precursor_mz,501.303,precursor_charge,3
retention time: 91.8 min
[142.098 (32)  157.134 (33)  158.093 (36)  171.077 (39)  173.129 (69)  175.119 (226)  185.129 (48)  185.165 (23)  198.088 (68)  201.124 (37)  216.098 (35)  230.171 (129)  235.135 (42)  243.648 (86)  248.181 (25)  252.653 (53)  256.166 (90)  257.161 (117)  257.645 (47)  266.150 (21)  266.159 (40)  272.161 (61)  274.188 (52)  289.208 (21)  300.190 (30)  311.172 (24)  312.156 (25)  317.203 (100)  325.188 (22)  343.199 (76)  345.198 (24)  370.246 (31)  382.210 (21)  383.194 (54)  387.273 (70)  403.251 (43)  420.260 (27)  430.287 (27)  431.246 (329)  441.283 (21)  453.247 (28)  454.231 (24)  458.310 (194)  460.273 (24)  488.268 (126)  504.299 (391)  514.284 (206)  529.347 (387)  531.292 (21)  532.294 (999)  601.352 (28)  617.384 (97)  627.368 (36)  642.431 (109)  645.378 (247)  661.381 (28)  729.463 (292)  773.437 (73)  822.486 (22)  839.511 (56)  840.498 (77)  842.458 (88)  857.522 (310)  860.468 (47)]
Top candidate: (tmt)-SNTIQSLAAIVR
How sure: very strong
Modifications: a TMT 6/10/11-plex tag on the N-terminus | Theoretical neutral mass: 1500.8827 Da | Share of listed intensity explained: 85% | Bonds covered: 11 of 11 | From protein: Guanine nucleotide-binding protein G(o) subunit alpha (Gnao1, P18872) | Protein positions: 75-86 | Protein's organism: Mus musculus
Fragment ions: 157.134 [LA-CO internal], 158.093 [y(1)-NH3+], 173.129 [SL-CO internal], 175.119 [y(1)+], 185.129 [LA internal], 198.088 [NT-H2O internal], 201.124 [SL internal], 216.098 [NT internal], 230.171 [intact tag], 256.166 [LAA internal], 257.161 [y(2)-NH3+], 272.161 [SLA internal], 274.188 [y(2)+], 289.208 [a(1)+], 317.203 [b(1)+], 325.188 [TIQ-H2O internal], 343.199 [TIQ internal], 370.246 [y(3)-NH3+], 387.273 [y(3)+], 403.251 [a(2)+], 420.260 [y(8)-H2O++], 431.246 [b(2)+], 441.283 [y(4)-NH3+], 458.310 [y(4)+], 504.299 [a(3)+], 514.284 [b(3)-H2O+], 529.347 [y(5)+], 532.294 [b(3)+], 617.384 [a(4)+], 627.368 [b(4)-H2O+], 642.431 [y(6)+], 645.378 [b(4)+], 729.463 [y(7)+], 773.437 [b(5)+], 839.511 [y(8)-H2O+], 840.498 [y(8)-NH3+], 842.458 [b(6)-H2O+], 857.522 [y(8)+], 860.468 [b(6)+]

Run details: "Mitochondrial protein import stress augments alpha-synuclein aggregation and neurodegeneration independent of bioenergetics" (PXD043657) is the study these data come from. Organism(s): Mus musculus. Conditions of this sample: material: spinal cord, Triton X-100 insoluble fraction; extract: 0.5% Triton X-100 insoluble fraction. Proteolytic enzyme: trypsin. These spectra were measured on Orbitrap Fusion Lumos.